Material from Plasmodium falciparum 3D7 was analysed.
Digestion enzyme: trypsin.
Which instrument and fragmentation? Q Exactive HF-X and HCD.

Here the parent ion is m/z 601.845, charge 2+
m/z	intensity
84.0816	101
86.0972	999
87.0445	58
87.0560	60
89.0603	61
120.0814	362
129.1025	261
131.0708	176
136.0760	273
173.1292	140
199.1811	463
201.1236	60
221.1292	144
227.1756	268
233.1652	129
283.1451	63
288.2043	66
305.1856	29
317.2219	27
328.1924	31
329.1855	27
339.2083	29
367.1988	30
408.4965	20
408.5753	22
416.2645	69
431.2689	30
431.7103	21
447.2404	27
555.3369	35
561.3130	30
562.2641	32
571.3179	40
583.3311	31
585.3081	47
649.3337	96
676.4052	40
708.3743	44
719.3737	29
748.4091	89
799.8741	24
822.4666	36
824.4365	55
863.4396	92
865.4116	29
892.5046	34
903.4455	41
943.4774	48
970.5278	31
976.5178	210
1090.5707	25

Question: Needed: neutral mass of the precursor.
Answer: 1201.675 Da, calculated as (m/z − 1.00728) × 2.

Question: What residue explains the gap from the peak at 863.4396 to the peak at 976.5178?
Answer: gap=113.0782; residue=leucine or isoleucine (L/I); residue mass=113.0841

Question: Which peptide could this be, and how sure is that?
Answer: ILLDVSMNLGK
How sure: confident, 99%

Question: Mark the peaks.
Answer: 86.0972 imm L/I, 199.1811 a2+, 227.1756 b2+, 129.1025 y1-H2O+, 976.5178 y9+, 84.0816 imm K-NH3, 649.3337 y6+, 863.4396 y8+, 748.4091 y7+, 87.0560 imm N, 328.1924 internal LDV, 431.2689 y4+, 317.2219 y3+

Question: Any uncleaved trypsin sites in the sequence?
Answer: There are none.